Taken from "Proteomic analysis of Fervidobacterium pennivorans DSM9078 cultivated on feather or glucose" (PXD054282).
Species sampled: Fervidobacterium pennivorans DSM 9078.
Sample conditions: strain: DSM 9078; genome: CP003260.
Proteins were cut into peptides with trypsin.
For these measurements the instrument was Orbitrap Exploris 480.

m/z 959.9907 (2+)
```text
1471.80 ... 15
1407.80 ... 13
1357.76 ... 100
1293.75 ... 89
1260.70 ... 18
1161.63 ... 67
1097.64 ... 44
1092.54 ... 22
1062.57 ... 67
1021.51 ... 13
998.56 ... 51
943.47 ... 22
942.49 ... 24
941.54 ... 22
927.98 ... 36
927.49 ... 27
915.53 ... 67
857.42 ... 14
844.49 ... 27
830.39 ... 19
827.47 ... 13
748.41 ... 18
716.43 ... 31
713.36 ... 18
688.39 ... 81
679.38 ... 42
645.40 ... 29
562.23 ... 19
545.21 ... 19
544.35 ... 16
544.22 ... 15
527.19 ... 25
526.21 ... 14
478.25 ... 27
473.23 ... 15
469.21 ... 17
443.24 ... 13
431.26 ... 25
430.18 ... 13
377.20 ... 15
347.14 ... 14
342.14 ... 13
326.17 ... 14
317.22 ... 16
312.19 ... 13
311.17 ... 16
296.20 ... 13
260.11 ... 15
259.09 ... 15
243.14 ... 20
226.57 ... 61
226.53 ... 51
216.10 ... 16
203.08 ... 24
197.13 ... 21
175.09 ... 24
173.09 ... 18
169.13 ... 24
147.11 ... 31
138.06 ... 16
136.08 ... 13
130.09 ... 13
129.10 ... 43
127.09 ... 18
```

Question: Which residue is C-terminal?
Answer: K, that is, lysine.

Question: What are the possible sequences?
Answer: AMGSTNPVVM[+15.9949]AQATINGIK 99%

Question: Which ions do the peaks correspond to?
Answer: {"y1-H2O": 129.10, "y1-NH3": 130.09, "y1": 147.11, "PV-CO internal": 169.13, "AT internal": 173.09, "a2": 175.09, "PV internal": 197.13, "b2": 203.08, "TN internal": 216.10, "b3": 260.11, "PVV internal": 296.20, "NPV internal": 311.17, "y3": 317.22, "b4": 347.14, "b5-H2O": 430.18, "y4": 431.26, "PVVM[+15.9949] internal": 443.24, "b6-H2O": 544.22, "y5": 544.35, "b6-NH3": 545.21, "b6": 562.23, "y6": 645.40, "y13²⁺": 679.38, "y7": 716.43, "y8-NH3": 827.47, "y8": 844.49, "b9": 857.42, "y9": 915.53, "y10-CH4SO": 998.56, "y10": 1062.57, "y11-CH4SO": 1097.64, "y11": 1161.63, "y12": 1260.70, "y13-CH4SO": 1293.75, "y13": 1357.76, "y14-CH4SO": 1407.80, "y14": 1471.80}

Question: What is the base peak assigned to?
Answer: Ion y13 is the peak at m/z 1357.76: the last 13 residues (PVVMAQATINGIK), charge 1+.

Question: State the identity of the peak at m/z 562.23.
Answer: The peak at m/z 562.23 is b6: the first 6 residues (AMGSTN), charge 1+.

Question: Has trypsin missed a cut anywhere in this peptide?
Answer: No, none.